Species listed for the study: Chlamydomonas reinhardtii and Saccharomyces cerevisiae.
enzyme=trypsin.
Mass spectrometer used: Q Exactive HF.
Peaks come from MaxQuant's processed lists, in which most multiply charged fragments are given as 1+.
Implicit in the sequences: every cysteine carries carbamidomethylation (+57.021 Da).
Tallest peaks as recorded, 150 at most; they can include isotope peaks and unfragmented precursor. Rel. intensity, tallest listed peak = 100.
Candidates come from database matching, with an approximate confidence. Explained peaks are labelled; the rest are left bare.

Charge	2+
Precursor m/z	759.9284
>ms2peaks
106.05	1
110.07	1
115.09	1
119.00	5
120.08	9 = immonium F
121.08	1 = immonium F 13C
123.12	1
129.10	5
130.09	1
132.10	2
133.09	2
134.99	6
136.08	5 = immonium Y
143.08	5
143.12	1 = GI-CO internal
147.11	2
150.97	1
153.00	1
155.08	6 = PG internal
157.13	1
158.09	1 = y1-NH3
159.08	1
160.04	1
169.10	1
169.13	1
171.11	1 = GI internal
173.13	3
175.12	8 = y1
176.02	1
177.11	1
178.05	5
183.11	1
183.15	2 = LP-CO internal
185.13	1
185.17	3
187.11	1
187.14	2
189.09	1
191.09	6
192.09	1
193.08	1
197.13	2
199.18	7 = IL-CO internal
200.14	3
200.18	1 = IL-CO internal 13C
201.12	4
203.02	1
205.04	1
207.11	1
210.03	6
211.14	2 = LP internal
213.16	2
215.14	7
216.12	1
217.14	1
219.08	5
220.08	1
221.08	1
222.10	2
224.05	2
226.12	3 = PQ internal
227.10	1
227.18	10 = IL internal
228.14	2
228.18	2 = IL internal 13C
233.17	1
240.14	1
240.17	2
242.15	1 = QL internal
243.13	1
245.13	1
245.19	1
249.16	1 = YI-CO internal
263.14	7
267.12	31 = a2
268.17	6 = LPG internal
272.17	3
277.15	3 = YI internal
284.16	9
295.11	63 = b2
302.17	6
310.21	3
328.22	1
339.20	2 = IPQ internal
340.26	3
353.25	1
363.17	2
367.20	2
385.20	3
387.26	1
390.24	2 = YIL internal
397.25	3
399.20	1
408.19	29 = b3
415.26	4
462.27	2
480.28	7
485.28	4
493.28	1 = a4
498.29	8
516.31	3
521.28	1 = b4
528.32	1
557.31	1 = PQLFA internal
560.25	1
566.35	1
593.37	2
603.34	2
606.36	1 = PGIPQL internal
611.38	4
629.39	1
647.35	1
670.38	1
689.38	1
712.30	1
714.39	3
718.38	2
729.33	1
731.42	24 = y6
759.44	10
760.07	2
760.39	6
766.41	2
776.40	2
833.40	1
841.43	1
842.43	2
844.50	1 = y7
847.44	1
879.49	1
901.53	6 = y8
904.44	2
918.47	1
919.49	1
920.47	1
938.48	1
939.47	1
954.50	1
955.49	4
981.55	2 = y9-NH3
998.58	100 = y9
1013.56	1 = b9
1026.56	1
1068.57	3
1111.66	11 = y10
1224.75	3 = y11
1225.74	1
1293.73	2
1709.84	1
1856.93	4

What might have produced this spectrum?
MYILPGIPQLFAR
Match confidence: 0.99

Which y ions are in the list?
y1, y6, y7, y8, y9, y10 and y11.